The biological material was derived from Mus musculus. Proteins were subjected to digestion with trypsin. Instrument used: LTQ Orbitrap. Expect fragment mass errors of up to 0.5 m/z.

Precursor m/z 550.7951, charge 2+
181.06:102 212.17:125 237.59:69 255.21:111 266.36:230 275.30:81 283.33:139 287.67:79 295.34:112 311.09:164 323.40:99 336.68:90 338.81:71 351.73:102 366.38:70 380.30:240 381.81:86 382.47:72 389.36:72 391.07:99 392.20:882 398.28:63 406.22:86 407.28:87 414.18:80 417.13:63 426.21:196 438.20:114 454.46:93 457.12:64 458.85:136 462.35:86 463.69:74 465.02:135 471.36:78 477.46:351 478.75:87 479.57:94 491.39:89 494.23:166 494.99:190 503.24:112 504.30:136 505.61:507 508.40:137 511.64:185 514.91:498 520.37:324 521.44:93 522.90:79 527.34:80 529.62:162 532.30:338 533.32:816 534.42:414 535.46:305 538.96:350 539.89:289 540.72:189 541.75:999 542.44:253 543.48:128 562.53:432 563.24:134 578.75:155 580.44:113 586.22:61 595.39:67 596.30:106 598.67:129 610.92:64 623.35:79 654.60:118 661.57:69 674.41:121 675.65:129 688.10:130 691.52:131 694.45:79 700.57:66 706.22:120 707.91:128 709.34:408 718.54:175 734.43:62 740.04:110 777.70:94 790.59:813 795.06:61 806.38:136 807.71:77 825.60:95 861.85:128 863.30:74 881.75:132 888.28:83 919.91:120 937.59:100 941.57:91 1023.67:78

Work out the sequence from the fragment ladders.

The neutral mass calculated from the precursor m/z 550.7951 and charge 2+ is 1099.576 Da.

The y series is read from the C-terminus and starts from water plus a proton (19.018):
y? 181.06: +162.04 = residues not identified by this step
y? 295.34: +114.28 = N
y? 392.20: +96.86 = P
y? 505.61: +113.41 = L/I
y? 562.53: +56.92 = G
y? 790.59: +228.06 = a gap that may be D + L/I, or E + V, or M + P, or N + N (this step gives no order)
y? 937.59: +147.00 = F
The whole peptide (MH+) lies 162.99 above the last y ion, matching Y

b-ion ladder, read starting at the N-terminus, from a single proton (1.007):
b2 311.09: +310.08 = a gap that may be F + Y, or M(+15.99) + Y (this step gives no order)
b3 426.21: +115.12 = D
b5 596.30: +170.09 = a gap that may be A + V, or G + L/I (this step gives no order)
b6 709.34: +113.04 = L/I
b7 806.38: +97.04 = P
The gap from the last b ion to the whole peptide (MH+, less water) is 276.19, which corresponds to a gap that may be E + F, or E + M(+15.99), or L/I + Y (this step gives no order)

Joining the ladders at b 426.21 and y 562.53: 112.85 = L/I

The steps fix YFDLGLPN{162.04}, where a mass stands for residues that they leave open. L is written for L/I.

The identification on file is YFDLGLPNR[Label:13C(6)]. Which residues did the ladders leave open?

Gap 162.04 -> R[Label:13C(6)] (162.121)
The peptide's calculated mass is 1099.576 Da.

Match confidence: very strong, 99%
Labelled peaks: y1 (181.06), y2 (295.34), b2 (311.09), y3 (392.20), a3 (398.28), b3 (426.21), y4 (505.61), prec-H2O^2 (541.75), y5 (562.53), b5 (596.30), b6 (709.34), y7 (790.59), b7 (806.38), y8 (937.59)